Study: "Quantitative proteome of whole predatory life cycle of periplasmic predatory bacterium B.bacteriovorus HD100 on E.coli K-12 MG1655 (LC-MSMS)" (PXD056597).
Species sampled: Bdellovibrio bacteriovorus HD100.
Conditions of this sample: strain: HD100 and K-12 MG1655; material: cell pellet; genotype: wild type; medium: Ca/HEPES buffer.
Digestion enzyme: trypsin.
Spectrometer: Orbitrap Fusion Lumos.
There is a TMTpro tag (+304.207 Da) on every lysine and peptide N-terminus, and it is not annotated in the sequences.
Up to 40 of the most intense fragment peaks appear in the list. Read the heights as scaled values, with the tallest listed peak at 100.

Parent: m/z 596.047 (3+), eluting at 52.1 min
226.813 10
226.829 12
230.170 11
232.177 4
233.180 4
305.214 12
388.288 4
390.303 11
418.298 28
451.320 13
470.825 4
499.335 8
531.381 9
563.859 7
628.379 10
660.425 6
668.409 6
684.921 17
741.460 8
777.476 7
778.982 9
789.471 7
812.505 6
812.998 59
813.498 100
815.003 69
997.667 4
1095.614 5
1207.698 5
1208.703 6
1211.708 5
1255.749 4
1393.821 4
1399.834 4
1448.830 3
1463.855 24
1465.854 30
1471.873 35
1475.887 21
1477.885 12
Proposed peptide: IIEEGGKK
ID confidence: secure, 99%
Modified residues: only the fixed ones
Explained intensity: 24%
Taxon: Bdellovibrio bacteriovorus
Observed mass: 1785.119 Da
Labelled peaks:
mz,ion
305.21,intact tag
390.30,a_1
418.30,b_1
451.32,y_1
470.83,y_3^2+
499.34,y_4^2+
531.38,b_2
563.86,y_5^2+
628.38,y_6^2+
660.43,b_3
668.41,b_7^2+
684.92,y_7^2+
789.47,b_4
997.67,y_4
1255.75,y_6